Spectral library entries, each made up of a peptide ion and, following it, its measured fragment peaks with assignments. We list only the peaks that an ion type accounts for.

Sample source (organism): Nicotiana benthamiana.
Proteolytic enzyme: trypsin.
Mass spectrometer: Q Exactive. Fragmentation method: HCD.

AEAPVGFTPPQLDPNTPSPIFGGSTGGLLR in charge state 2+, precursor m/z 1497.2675
175.118 (72) [y1]
201.085 (43) [b2]
272.124 (37) [b3]
401.218 (91) [int PVGF]
436.258 (73) [int PPQL]
454.227 (36) [int PQLD]
468.246 (40) [b5]
502.268 (95) [int PVGFT]
525.267 (44) [b6]
551.281 (544) [int PPQLD]
644.338 (36) [a7]
672.338 (70) [b7]
745.389 (45) [a8]
755.373 (67) [b8-H2O]
773.381 (204) [b8]
817.453 (146) [y9]
870.424 (38) [b9]
964.520 (133) [y10]
1095.532 (37) [b11]
1102.078 (46) [y22-H2O 2+]
1102.575 (89) [y22-NH3 2+]
1111.081 (943) [y22 2+]
1161.607 (84) [y23 2+]
1174.658 (120) [y12]
1208.641 (65) [b12]
1323.642 (75) [b13]
1358.731 (334) [y14]
1361.708 (82) [y27 2+]
1459.799 (90) [y15]
1670.885 (999) [y17]
1785.912 (215) [y18]
1899.009 (60) [y19]
2124.110 (69) [y21]
2221.161 (481) [y22]
2322.185 (111) [y23]
Match confidence: very strong

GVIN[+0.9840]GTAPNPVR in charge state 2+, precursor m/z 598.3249
157.097 (116) [b2]
158.091 (35) [y1-NH3]
169.096 (20) [int AP]
175.119 (207) [y1]
185.163 (54) [int VI-CO]
197.129 (21) [int PV]
201.122 (49) [int IN[+0.9840]-CO]
212.102 (26) [int PN]
213.159 (37) [int VI]
229.118 (47) [int IN[+0.9840]]
256.092 (31) [int N[+0.9840]GT-H2O]
270.180 (38) [b3]
274.102 (22) [int N[+0.9840]GT]
286.141 (24) [int IN[+0.9840]G]
345.139 (33) [int N[+0.9840]GTA]
354.215 (24) [y3-NH3]
371.240 (54) [y3]
454.733 (23) [y9-H2O 2+]
463.740 (21) [y9 2+]
485.280 (22) [y4]
511.274 (50) [y10-H2O 2+]
520.282 (103) [y10 2+]
582.335 (443) [y5]
653.371 (165) [y6]
754.418 (145) [y7]
811.442 (198) [y8]
908.455 (110) [y9-H2O]
926.467 (999) [y9]
1039.550 (118) [y10]
Match confidence: very strong